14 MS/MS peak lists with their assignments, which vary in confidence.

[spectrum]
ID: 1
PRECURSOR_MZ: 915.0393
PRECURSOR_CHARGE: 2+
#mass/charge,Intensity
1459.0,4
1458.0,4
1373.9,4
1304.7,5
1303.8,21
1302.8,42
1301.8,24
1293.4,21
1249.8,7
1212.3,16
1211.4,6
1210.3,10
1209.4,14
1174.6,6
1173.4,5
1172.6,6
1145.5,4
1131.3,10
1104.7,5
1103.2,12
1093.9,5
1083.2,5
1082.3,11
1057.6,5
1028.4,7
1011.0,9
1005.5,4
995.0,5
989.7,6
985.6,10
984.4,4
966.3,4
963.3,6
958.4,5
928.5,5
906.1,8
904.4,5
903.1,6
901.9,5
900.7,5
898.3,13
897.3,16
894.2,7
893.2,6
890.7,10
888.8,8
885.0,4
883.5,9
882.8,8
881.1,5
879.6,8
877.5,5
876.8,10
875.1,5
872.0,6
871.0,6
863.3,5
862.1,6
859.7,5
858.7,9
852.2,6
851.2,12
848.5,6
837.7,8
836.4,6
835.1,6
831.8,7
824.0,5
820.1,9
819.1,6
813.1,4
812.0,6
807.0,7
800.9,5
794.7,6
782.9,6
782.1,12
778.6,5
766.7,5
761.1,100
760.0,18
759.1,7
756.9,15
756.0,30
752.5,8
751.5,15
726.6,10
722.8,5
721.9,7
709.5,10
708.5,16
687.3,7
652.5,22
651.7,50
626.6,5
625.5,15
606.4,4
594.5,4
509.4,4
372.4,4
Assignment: ALLASAPPASLKPPAAPGAK as its M+1 isotope
Est. probability: 40%
Other possibilities: other (60%)
Fragment ions:
y(4)	372.4
y(8)	708.5
y(9)	836.4
y(14)	1301.8
y(14)^2+	651.7
b(10)	879.6
b(6)-H2O	509.4
b(7)-H2O	606.4
y(8) isotope	709.5

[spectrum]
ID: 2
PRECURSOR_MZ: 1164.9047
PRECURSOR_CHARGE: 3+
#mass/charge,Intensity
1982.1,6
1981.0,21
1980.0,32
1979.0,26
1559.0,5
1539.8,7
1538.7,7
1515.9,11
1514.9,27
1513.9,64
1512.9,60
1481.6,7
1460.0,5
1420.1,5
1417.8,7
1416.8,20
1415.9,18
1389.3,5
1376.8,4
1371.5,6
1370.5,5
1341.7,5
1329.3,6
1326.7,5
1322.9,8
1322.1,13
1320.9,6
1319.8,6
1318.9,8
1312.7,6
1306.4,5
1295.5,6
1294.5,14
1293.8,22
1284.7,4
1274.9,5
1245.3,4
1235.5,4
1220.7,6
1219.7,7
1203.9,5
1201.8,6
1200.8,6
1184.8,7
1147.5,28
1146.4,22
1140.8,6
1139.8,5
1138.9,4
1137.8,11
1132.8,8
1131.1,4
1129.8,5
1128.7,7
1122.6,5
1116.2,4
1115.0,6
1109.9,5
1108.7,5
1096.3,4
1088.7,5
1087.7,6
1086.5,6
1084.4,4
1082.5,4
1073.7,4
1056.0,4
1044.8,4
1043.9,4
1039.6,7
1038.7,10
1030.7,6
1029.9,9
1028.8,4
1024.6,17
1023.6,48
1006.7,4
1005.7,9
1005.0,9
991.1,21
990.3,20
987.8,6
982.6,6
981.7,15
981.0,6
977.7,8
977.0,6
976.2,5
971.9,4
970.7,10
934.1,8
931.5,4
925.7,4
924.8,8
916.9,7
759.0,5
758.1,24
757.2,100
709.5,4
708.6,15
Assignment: WSDYTVEFHFPEPTELPPPLMQLIDVDFK as its M+2 isotope
Est. probability: 90%
Modified residues: none | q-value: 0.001
Fragment ions:
y(8)	977.7
y(9)	1108.7
y(11)	1318.9
y(12)	1415.9
y(12)^2+	708.6
y(13)	1512.9
y(13)^2+	757.2
y(23)^2+	1370.5
b(10)	1312.7
b(12)	1538.7
b(16)	1979.0
b(16)^2+	990.3
b(17)^2+	1038.7
b(22)^2+	1322.1
b(9)-H2O	1147.5
b(17)-H2O^2+	1029.9
y(11) isotope	1319.8
y(13) isotope	1513.9
b(12) isotope	1539.8
b(16) isotope	1980.0

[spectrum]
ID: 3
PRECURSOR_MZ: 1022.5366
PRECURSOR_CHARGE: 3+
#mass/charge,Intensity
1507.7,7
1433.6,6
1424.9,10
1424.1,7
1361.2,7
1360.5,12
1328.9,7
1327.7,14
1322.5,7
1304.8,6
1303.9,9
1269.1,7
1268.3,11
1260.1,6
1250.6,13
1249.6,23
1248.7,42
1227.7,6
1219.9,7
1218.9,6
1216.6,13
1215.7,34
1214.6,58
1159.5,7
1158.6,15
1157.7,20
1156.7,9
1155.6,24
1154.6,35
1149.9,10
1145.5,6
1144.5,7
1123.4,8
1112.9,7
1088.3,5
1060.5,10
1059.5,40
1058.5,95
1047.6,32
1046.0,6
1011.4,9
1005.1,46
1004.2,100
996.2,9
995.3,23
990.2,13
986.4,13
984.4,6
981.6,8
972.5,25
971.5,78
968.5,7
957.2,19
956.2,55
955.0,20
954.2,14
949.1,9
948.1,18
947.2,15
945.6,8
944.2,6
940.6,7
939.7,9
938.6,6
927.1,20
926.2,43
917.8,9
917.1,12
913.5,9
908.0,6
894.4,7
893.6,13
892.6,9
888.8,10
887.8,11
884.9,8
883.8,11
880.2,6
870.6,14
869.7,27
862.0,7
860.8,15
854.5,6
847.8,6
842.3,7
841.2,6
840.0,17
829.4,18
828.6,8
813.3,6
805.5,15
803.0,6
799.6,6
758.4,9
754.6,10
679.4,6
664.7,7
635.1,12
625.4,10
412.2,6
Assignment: LLHESVYALQPAGADTAIGVSPSDAAALQAK as its M+1 isotope
Est. probability: 90%
Modified residues: none | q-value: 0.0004
Fragment ions:
y(10)	971.5
y(11)	1058.5
y(12)	1157.7
y(13)	1214.6
y(14)	1327.7
y(21)^2+	956.2
b(6)	679.4
b(8)	913.5
b(10)	1154.6
b(17)^2+	869.7
b(18)^2+	926.2
b(20)^2+	1004.2
b(21)^2+	1047.6
b(26)^2+	1268.3
b(27)^2+	1303.9
b(28)^2+	1360.5
b(18)-H2O^2+	917.1
b(19)-H2O^2+	945.6
b(20)-H2O^2+	995.3
y(21)-H2O^2+ or y(29)^3+	947.2
y(10) isotope	972.5
y(11) isotope	1059.5
b(10) isotope	1155.6
y(12) isotope	1158.6
y(13) isotope	1215.7
y(14) isotope	1328.9

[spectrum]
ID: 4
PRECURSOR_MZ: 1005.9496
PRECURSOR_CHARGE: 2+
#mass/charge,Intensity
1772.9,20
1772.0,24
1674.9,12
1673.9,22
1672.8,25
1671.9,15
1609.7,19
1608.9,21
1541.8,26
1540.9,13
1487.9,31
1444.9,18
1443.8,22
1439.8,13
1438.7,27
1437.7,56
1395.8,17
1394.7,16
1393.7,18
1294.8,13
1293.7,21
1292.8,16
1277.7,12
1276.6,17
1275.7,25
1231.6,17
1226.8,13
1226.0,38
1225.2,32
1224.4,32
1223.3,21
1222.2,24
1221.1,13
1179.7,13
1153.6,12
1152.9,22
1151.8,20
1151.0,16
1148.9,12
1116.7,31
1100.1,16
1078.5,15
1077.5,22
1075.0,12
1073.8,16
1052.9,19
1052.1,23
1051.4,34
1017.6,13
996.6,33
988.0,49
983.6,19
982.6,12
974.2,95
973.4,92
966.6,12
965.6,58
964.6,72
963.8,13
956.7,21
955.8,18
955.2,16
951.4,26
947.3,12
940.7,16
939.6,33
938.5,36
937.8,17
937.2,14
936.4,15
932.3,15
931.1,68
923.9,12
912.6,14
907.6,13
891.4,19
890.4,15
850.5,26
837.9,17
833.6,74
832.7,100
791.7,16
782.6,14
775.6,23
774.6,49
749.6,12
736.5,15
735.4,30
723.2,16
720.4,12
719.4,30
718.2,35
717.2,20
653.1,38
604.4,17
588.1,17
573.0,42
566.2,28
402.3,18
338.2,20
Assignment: THVMM(ox)TNTLN(deam)DMSDLNR as its M+1 isotope
Est. probability: 55%
Other possibilities: THVMM(ox)TNTLNDMSDLNR as its M+2 isotope (15%); THVM(ox)MTNTLNDMSDLNR as its M+2 isotope (10%); THVMM(ox)TN(deam)TLNDMSDLNR as its M+1 isotope (5%)
Fragment ions under the best match:
y(3)	402.3
y(5)	604.4
y(6)	735.4
y(7)	850.5
y(10)	1179.7
y(11)	1293.7
y(13)	1541.8
y(14)	1672.8
y(16)^2+	955.2
b(3)	338.2
b(6)	717.2
b(11)	1275.7
precursor-H2O^2+	996.6
y(6) isotope	736.5
b(11) isotope	1276.6
y(11) isotope	1294.8
y(14) isotope	1673.9

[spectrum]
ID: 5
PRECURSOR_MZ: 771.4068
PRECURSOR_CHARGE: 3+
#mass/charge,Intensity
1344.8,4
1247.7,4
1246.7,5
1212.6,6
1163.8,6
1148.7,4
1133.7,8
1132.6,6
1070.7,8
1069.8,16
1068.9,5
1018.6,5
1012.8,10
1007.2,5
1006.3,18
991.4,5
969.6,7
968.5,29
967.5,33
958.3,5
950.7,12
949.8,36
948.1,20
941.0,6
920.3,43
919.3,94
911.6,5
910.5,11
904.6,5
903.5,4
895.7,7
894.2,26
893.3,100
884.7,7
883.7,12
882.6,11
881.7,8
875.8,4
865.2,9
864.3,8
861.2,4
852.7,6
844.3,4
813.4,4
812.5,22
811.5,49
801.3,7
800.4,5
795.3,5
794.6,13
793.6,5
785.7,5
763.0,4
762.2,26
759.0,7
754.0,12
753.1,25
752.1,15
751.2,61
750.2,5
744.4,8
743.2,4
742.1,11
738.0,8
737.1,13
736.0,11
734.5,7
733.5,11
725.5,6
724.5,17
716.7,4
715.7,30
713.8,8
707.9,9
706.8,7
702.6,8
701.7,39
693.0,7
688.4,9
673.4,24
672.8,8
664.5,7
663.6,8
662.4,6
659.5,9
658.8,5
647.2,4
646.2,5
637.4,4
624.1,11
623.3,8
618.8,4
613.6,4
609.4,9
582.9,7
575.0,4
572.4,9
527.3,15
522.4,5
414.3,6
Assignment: ATQLLGQAVHEPVGVSDSYALR as its M+1 isotope
Est. probability: 99%
Modified residues: none | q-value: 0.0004
Fragment ions:
y(4)	522.4
y(5)	609.4
y(6)	724.5
y(7)	811.5
y(8)	910.5
y(9)	967.5
y(11)	1163.8
y(13)^2+	715.7
y(15)^2+	800.4
y(17)^2+	893.3
y(18)^2+	949.8
y(19)^2+	1006.3
y(20)^3+	713.8
b(4)	414.3
b(5)	527.3
b(9)	882.6
b(11)	1148.7
b(11)^2+	575.0
b(13)	1344.8
b(14)^2+	701.7
b(15)^2+	751.2
b(16)^2+	794.6
b(20)^2+	1012.8
y(6) isotope	725.5
y(7) isotope	812.5
y(8) isotope	911.6

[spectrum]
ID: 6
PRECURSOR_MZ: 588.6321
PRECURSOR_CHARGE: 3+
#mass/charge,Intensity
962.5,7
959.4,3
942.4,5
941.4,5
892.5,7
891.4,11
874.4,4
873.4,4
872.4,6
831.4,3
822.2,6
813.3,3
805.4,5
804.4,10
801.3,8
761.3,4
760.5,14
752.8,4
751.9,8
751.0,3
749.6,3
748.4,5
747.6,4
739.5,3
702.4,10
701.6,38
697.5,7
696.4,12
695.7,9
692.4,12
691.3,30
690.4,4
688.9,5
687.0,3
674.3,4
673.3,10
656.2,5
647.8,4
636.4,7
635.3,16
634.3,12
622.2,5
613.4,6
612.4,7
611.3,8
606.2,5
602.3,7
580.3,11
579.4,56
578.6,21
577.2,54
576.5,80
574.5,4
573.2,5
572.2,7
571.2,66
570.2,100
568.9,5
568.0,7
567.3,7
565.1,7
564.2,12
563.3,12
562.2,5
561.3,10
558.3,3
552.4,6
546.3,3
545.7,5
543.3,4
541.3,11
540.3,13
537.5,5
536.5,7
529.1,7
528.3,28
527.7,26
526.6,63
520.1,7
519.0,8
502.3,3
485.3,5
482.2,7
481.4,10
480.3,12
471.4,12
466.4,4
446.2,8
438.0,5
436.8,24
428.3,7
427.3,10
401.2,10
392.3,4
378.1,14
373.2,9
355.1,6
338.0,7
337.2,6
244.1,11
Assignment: QIQTMAQASLNGFEPK as its M+1 isotope
Est. probability: 99%
Modified residues: none | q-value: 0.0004
Fragment ions:
y(2)	244.1
y(3)	373.2
y(5)	577.2
y(6)	691.3
y(7)	804.4
y(8)	891.4
y(8)^2+	446.2
y(9)	962.5
b(5)	602.3
b(6)	673.3
b(7)	801.3
b(8)	872.4
b(8)^2+	436.8
b(9)	959.4
b(9)^2+	480.3
b(13)^2+	695.7
b(14)^2+	760.5
b(4) or b(9)-H2O^2+	471.4
y(6) isotope	692.4
y(7) isotope	805.4
b(8) isotope	873.4
y(8) isotope	892.5

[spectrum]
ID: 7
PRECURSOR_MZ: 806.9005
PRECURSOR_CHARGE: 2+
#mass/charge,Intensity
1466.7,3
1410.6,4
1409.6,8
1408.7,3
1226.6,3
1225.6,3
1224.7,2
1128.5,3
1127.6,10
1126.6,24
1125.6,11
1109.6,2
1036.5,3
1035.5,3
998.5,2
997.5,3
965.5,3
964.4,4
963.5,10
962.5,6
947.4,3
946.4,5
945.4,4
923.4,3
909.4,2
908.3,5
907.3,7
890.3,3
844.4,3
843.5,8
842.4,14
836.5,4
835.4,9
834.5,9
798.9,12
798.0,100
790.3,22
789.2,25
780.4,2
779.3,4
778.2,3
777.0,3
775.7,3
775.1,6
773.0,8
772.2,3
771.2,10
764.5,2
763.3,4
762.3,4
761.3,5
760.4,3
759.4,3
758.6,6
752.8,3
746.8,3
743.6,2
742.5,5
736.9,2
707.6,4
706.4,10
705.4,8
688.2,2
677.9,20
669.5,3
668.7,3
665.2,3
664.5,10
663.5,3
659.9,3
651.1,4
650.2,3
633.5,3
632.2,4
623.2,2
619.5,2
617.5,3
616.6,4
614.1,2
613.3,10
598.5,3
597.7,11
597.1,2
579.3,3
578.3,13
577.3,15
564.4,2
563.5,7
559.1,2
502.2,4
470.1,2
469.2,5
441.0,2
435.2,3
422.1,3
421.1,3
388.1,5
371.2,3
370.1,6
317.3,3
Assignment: EEEVYQ(deam)EKPYIGK
Est. probability: 80%
Other possibilities: EEEVYQEKPYIGK as its M+1 isotope (5%)
The extra dalton could be deamidation or an isotope peak.
Fragment ions under the best match:
y(3)	317.3
y(5)	577.3
y(6)	705.4
y(7)	834.5
y(8)	963.5
y(9)	1126.6
y(10)	1225.6
y(10)^2+	613.3
y(11)^2+	677.9
b(3)	388.1
b(5)	650.2
b(6)	779.3
b(8)	1036.5
b(11)	1409.6
y(8)-H2O	945.4
y(9)-NH3	1109.6
b(3)-H2O	370.1
b(4)-H2O	469.2
b(5)-H2O	632.2
b(6)-H2O	761.3
b(7)-H2O	890.3
precursor-H2O^2+	798.0
b(6) isotope	780.4
y(8) isotope	964.4
y(9) isotope	1127.6
b(11) isotope	1410.6

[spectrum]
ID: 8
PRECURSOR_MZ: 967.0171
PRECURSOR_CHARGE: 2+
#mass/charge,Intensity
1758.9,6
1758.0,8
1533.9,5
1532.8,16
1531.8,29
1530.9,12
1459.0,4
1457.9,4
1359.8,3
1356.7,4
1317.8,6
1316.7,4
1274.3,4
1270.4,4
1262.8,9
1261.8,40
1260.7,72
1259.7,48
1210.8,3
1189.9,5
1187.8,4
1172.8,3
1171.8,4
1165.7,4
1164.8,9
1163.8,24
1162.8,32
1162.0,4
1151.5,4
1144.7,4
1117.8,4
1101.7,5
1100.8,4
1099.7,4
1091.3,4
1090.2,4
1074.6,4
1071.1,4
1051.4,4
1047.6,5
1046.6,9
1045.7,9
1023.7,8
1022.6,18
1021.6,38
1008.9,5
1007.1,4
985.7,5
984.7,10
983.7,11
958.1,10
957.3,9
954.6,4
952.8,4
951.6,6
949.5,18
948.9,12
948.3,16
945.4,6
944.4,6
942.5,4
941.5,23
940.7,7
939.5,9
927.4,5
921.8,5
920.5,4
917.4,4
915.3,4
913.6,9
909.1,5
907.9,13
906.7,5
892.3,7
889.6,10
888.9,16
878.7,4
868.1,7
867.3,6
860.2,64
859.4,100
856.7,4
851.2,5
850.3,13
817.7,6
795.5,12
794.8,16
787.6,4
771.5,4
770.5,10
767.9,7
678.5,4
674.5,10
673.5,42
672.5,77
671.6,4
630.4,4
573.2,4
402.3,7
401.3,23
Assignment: VDEITFSRPVDVGDLLR as its M+2 isotope
Est. probability: 99%
Modified residues: none | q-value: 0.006
Fragment ions:
y(3)	401.3
y(6)	672.5
y(7)	787.6
y(9)	983.7
y(14)^2+	794.8
y(15)^2+	859.4
b(9)	1045.7
b(10)	1144.7
b(11)	1259.7
b(14)	1530.9
y(7)-NH3	770.5
y(12)-NH3	1356.7
y(13)-NH3	1457.9
y(15)-H2O^2+	850.3
a(8)	920.5
precursor-H2O^2+	957.3
y(3) isotope	402.3
y(6) isotope	673.5
y(7)-NH3 isotope	771.5
y(13)-NH3 isotope	1459.0

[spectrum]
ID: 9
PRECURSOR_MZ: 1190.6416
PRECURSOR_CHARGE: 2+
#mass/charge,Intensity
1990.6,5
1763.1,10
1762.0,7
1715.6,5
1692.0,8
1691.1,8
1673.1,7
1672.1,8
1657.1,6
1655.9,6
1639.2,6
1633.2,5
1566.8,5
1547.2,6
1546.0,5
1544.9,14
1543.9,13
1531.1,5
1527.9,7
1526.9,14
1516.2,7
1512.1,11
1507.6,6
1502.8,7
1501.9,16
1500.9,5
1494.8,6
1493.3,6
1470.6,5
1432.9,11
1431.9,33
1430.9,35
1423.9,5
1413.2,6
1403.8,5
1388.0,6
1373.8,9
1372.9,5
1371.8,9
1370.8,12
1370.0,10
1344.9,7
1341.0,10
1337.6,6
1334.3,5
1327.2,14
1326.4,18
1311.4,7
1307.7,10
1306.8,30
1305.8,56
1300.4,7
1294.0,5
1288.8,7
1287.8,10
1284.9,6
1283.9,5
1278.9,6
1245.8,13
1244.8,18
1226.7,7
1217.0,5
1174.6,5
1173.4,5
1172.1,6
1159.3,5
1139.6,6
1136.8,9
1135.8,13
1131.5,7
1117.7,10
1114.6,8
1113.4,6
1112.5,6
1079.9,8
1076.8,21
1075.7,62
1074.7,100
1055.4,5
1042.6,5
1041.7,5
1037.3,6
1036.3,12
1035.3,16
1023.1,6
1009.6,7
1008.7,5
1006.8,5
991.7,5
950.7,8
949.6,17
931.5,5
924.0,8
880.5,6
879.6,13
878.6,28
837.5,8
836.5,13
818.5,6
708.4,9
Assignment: AGVLGGYAFIGEGIPVGLGAAFQSK as its M+1 isotope
Est. probability: 90%
Modified residues: none | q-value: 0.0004
Fragment ions:
y(7)	708.4
y(9)	878.6
y(11)	1074.7
y(13)	1244.8
y(14)	1373.8
y(15)	1430.9
y(16)	1543.9
y(17)	1691.1
y(18)	1762.0
y(20)^2+	991.7
b(9)	836.5
b(10)	949.6
b(11)	1006.8
b(12)	1135.8
b(14)	1305.8
b(16)	1501.9
b(18)	1672.1
y(13)-H2O	1226.7
y(16)-NH3	1526.9
b(9)-H2O	818.5
b(12)-H2O	1117.7
b(14)-H2O	1287.8
b(9) isotope	837.5
y(9) isotope	879.6
b(10) isotope	950.7
y(11) isotope	1075.7
b(12) isotope	1136.8
y(13) isotope	1245.8
b(14)-H2O isotope	1288.8
b(14) isotope	1306.8
y(15) isotope	1431.9
b(16) isotope	1502.8
y(16)-NH3 isotope	1527.9
y(16) isotope	1544.9
y(17) isotope	1692.0

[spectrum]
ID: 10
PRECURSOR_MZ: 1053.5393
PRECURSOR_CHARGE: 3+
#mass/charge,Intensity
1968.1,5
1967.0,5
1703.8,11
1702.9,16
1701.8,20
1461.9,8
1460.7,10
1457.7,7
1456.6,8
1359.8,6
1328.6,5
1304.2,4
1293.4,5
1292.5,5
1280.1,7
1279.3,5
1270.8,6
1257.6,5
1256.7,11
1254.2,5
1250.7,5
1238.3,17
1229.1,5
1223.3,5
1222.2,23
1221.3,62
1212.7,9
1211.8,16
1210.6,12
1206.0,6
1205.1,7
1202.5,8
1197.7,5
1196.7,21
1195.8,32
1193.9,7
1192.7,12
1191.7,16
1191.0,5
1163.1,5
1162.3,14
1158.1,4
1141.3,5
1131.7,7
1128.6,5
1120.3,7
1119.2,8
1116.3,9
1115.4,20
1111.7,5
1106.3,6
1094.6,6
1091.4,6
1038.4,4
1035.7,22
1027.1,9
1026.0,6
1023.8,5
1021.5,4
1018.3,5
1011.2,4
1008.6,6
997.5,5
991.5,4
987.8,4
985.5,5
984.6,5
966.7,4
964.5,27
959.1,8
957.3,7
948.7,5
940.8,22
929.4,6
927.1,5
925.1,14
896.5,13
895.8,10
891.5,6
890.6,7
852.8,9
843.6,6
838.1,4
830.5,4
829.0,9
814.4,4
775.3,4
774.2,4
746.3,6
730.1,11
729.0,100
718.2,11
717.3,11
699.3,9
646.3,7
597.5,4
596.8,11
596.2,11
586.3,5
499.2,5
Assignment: FLTAAAAAPDPPPPAQGQPPAPPPPGTGIGGDAR as its M+1 isotope
Est. probability: 80%
Other possibilities: other (20%)
Fragment ions:
y(8)	746.3
y(11)	997.5
y(11)^2+	499.2
y(12)	1094.6
y(13)	1191.7
y(13)^2+	596.2
y(15)	1359.8
y(16)^2+	729.0
y(24)^2+	1115.4
y(26)^2+	1221.3
y(27)^2+	1256.7
b(7)	646.3
b(8)	717.3
b(9)	814.4
b(10)	929.4
b(18)	1701.8
b(20)^2+	948.7
b(21)	1967.0
b(8)-H2O	699.3
b(13)-H2O	1202.5
y(16) or b(32)^2+	1456.6
y(13) isotope	1192.7
b(18) isotope	1702.9
b(21) isotope	1968.1

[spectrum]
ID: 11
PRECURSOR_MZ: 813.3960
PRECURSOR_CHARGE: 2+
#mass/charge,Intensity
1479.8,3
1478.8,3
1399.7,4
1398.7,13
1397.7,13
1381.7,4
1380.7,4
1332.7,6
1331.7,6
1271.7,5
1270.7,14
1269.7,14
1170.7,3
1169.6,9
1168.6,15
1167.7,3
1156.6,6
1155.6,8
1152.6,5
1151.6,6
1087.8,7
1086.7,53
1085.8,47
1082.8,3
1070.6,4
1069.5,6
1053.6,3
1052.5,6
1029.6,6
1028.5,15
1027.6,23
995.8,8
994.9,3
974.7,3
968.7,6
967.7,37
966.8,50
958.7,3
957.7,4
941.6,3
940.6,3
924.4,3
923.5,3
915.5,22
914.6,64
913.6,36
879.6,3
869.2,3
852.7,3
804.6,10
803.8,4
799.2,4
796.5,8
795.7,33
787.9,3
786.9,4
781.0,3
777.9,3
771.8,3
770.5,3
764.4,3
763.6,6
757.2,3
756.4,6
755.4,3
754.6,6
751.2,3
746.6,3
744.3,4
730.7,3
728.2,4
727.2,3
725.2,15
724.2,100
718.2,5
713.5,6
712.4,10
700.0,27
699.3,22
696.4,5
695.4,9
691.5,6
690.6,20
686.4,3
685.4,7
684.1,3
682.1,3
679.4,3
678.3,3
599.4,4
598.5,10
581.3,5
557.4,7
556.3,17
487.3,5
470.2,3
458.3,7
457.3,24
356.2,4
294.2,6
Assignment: VQQNQNPMEVYFK as its M+1 isotope
Est. probability: 85%
Other possibilities: VQQNQN(deam)PMEVYFK (10%)
The extra dalton could be deamidation or an isotope peak.
Modified residues: none | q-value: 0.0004
Fragment ions under the best match:
y(2)	294.2
y(4)	556.3
y(5)	685.4
y(7)	913.6
y(8)	1027.6
y(9)	1155.6
y(10)	1269.7
y(11)	1397.7
y(11)^2+	699.3
b(3)	356.2
b(4)	470.2
b(5)	598.5
b(6)	712.4
b(8)	940.6
b(9)	1069.5
b(10)	1168.6
b(11)	1331.7
b(12)	1478.8
y(11)-NH3	1380.7
y(11)-H2O^2+	690.6
b(5)-NH3	581.3
b(6)-NH3	695.4
b(8)-NH3	923.5
b(9)-NH3	1052.5
b(10)-NH3	1151.6
y(3) or y(7)^2+	457.3
y(4) isotope	557.4
b(5) isotope	599.4
y(5) isotope	686.4
b(6)-NH3 isotope	696.4
y(8) isotope	1028.5
b(9)-NH3 isotope	1053.6
b(9) isotope	1070.6
b(10)-NH3 isotope	1152.6
y(9) isotope	1156.6
b(10) isotope	1169.6
y(10) isotope	1270.7
b(11) isotope	1332.7
y(11)-NH3 isotope	1381.7
y(11) isotope	1398.7
b(12) isotope	1479.8

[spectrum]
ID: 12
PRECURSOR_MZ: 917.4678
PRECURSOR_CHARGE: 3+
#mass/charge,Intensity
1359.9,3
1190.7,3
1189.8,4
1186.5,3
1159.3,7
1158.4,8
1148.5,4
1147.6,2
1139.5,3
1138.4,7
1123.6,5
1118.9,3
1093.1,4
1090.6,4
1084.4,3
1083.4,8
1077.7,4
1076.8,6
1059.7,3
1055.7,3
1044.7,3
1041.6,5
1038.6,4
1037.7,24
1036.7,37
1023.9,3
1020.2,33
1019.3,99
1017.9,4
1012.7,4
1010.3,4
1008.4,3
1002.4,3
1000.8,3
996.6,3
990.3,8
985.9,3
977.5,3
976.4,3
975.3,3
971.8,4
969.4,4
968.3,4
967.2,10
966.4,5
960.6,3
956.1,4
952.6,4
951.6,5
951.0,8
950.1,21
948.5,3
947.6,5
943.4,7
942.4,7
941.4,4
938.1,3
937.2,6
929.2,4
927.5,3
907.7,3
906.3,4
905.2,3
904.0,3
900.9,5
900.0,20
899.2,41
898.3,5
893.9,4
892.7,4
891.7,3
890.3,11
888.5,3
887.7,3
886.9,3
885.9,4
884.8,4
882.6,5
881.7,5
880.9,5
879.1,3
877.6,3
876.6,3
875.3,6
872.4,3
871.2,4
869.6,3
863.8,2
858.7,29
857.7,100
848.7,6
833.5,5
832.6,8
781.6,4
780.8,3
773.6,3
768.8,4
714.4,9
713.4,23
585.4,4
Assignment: AVDDLAQPLLPSGPVEAEDPNFWIR as its M+1 isotope
Est. probability: 35%
Other possibilities: other (65%)
Fragment ions:
y(6)	832.6
y(7)	947.6
y(9)	1147.6
y(15)^2+	857.7
y(18)^2+	1019.3
b(6)	585.4
b(7)	713.4
b(10)	1036.7
b(7) isotope	714.4
y(6) isotope	833.5
y(7) isotope	948.5
b(10) isotope	1037.7

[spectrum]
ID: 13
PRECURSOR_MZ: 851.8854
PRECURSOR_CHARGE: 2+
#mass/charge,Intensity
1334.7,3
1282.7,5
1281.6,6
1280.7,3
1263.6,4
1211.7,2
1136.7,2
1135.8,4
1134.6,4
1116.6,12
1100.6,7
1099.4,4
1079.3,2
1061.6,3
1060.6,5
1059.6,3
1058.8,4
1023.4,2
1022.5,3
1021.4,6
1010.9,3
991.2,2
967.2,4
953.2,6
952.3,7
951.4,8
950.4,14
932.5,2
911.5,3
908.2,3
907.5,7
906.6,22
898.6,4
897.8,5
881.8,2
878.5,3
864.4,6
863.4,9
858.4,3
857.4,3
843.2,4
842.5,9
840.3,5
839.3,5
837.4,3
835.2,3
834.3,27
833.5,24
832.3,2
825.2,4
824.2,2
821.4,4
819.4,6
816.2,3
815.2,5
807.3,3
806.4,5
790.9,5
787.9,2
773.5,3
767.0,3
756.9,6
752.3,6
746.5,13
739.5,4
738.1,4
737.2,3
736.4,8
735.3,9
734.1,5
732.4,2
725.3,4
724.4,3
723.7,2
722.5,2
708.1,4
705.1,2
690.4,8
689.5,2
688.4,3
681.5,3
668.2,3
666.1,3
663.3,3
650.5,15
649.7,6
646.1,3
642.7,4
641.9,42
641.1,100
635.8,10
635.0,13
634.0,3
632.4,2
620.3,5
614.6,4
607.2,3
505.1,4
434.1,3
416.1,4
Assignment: GVTYM(ox)LASGADDGC(cam)IR as its M+1 isotope
Est. probability: 99%
Modified residues: oxidation on M5 and carbamidomethylation on C14 | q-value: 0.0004
Fragment ions:
y(4)	505.1
y(5)	620.3
y(6)	735.3
y(7)	806.4
y(8)	863.4
y(9)	950.4
y(10)	1021.4
y(12)	1281.6
y(12)^2+	641.1
b(7)	752.3
b(8)	839.3
y(11)-H2O	1116.6
b(6)-H2O	663.3
b(8)-H2O	821.4
a(7)	724.4
precursor-H2O^2+	842.5
y(7) isotope	807.3
y(8) isotope	864.4
y(9) isotope	951.4
y(10) isotope	1022.5
y(12) isotope	1282.7

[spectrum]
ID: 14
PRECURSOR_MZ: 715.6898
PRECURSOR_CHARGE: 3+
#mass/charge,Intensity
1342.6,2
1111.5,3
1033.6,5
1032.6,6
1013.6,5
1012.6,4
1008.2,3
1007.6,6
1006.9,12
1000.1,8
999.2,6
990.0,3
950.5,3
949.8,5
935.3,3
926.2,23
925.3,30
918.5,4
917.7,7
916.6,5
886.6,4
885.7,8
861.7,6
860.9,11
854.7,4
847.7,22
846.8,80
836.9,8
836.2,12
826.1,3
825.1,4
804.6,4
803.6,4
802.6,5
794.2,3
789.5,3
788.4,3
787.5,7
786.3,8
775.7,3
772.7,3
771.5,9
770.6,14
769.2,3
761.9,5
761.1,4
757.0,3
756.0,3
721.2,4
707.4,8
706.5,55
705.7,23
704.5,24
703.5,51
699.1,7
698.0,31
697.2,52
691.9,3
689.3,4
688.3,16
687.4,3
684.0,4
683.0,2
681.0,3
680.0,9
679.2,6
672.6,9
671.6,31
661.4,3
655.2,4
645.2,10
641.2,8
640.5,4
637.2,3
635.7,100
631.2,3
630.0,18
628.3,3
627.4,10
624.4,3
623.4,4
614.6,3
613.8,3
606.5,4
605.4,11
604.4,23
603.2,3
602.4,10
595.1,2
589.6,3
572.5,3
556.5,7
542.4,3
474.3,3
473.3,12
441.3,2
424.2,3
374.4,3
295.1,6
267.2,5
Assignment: MYEAKYPEVDDVVMVQVK as its M+2 isotope
Est. probability: 99%
Modified residues: none | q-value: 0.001
Fragment ions:
y(3)	374.4
y(4)	473.3
y(5)	604.4
y(6)	703.5
y(7)	802.6
y(8)	917.7
y(9)	1032.6
y(14)^2+	825.1
y(15)^2+	860.9
y(16)^2+	925.3
y(17)^2+	1006.9
b(2)	295.1
b(3)	424.2
b(5)	623.4
b(6)	786.3
b(8)	1012.6
b(9)	1111.5
b(9)^2+	556.5
b(13)^2+	770.6
b(14)^2+	836.2
b(15)^2+	885.7
a(2)	267.2
b(11)^2+ or y(17)^3+	671.6
y(4) isotope	474.3
y(5) isotope	605.4
y(6) isotope	704.5
y(8) isotope	918.5
y(9) isotope	1033.6

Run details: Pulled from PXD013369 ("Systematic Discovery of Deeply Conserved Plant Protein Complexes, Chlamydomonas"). The biological material was derived from Chlamydomonas reinhardtii. Proteolytic enzyme: trypsin. Fragment masses are of low resolution, good to about 0.5 m/z.